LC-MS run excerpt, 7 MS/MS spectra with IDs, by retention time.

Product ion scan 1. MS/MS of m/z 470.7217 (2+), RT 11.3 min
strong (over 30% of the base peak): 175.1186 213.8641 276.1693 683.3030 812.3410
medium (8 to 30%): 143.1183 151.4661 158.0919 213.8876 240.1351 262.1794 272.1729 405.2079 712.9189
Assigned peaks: 175.12 y1, 276.17 y2, 405.21 y3, 683.30 y5, 812.34 y6, 158.09 y1-NH3, 240.14 b2-H2O
Interpretation: KEYDETR (99%)
Molecular formula: C39H61N11O16 | Share of listed intensity explained: 62% | Backbone bonds with an ion: 5 of 6 | From protein: Chaperone protein DnaJ 1 (dnaJ1, P9WNV9) | Measured neutral mass: 939.429 Da | Order not fixed by the main ion series: Y3-D4

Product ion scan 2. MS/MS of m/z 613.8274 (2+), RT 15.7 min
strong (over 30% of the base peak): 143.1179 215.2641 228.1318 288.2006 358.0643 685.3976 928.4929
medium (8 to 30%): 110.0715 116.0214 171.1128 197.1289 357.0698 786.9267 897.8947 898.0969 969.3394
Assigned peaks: 685.40 y6, 928.49 y9, 171.11 b2, 228.13 b3, 143.12 a2
Interpretation: GLGAGADPEVGRK (90%)
Molecular formula: C51H87N17O18 | Share of listed intensity explained: 42% | Backbone bonds with an ion: 4 of 12 | From protein: Cell division protein FtsZ (ftsZ, P9WN95) | Measured neutral mass: 1225.640 Da | Order not fixed by the main ion series: G1-L2, G5-D7, P8-K13

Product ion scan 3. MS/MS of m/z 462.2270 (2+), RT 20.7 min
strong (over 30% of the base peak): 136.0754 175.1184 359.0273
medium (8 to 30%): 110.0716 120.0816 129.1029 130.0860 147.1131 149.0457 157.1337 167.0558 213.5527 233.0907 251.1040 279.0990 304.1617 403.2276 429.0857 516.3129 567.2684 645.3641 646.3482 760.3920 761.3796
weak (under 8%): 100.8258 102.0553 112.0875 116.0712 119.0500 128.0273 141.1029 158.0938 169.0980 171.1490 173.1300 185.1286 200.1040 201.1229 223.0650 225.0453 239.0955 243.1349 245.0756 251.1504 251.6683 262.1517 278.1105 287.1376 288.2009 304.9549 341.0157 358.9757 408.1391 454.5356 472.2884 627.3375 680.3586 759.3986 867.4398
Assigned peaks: 147.11 y1, 516.31 y6, 645.36 y7, 279.10 b2, 408.14 b3, 129.10 y1-H2O, 130.09 y1-NH3, 201.12 y2-NH3, 627.34 y7-H2O, 251.10 a2, 102.06 immonium E, 136.08 immonium Y
Interpretation: DYEAGGIAK (90%)
Molecular formula: C40H62N10O15 | Share of listed intensity explained: 33% | Backbone bonds with an ion: 3 of 8 | From protein: Biotin-dependent 3-methylcrotonyl-coenzyme A carboxylase beta1 subunit (accD1, I6YDK7) | Measured neutral mass: 922.439 Da | Order not fixed by the main ion series: D1-Y2, A4-A8

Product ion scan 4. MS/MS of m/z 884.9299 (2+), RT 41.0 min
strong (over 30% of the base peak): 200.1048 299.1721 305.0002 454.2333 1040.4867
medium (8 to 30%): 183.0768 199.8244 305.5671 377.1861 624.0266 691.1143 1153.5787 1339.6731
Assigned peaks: 454.23 y4, 1040.49 y10, 1153.58 y11, 1339.67 y13, 200.10 b2, 299.17 b3, 183.08 b2-NH3
Interpretation: AQVMDALSSQANVSGYK (90%)
Molecular formula: C74H121N21O27S | Share of listed intensity explained: 69% | Backbone bonds with an ion: 6 of 16 | From protein: NAD(P) transhydrogenase subunit alpha part 1 (pntAa, A0A045IRA9) | Measured neutral mass: 1767.845 Da | Order not fixed by the main ion series: A1-Q2, D5-A6, S8-V13, S14-K17

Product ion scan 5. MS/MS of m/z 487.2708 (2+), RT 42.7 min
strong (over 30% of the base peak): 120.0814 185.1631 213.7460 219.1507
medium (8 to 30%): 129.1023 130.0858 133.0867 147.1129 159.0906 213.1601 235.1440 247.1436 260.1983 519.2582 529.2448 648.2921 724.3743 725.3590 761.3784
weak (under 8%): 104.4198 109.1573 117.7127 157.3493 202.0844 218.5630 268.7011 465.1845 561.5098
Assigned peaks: 147.11 y1, 519.26 y4, 648.29 y5, 761.38 y6, 213.16 b2, 129.10 y1-H2O, 130.09 y1-NH3, 185.16 a2, 159.09 immonium W
Interpretation: VLLEGWEK (99%)
Molecular formula: C46H72N10O13 | Share of listed intensity explained: 31% | Backbone bonds with an ion: 4 of 7 | From protein: Cyclopropane mycolic acid synthase 3 (pcaA, P9WPB3) | Measured neutral mass: 972.527 Da | Order not fixed by the main ion series: V1-L2, G5-E7

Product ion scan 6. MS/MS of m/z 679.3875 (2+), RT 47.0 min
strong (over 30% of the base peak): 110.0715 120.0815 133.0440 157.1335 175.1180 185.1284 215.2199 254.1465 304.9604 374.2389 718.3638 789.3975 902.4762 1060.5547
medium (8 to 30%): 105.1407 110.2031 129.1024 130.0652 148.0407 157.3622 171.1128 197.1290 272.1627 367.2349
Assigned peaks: 374.24 y4, 718.36 y8, 789.40 y9, 902.48 y10, 1060.55 y12, 185.13 b2, 129.10 y1-H2O, 157.13 a2, 171.11 internal-LG
Interpretation: ALLGTIAGSEAGLGK (90%)
Molecular formula: C59H104N16O20 | Share of listed intensity explained: 49% | Backbone bonds with an ion: 6 of 14 | From protein: p-hydroxybenzoic acid--AMP ligase FadD22 (fadD22, P9WQ61) | Measured neutral mass: 1356.760 Da | Order not fixed by the main ion series: A1-L2, G4-T5, G8-A11, G12-K15

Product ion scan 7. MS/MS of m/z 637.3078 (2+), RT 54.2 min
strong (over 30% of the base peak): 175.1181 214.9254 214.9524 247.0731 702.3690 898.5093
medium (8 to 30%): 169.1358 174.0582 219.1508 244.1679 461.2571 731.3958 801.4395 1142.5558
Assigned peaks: 175.12 y1, 702.37 y6, 801.44 y7, 898.51 y8, 1142.56 y10, 247.07 b2
Interpretation: MDEPVGELLDR (99%)
Molecular formula: C53H88N14O20S | Share of listed intensity explained: 58% | Backbone bonds with an ion: 6 of 10 | Measured neutral mass: 1272.601 Da | Order not fixed by the main ion series: G6-D10

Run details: The sample was sourced from Mycobacterium tuberculosis. The sample was digested using trypsin. The instrument used was Q Exactive.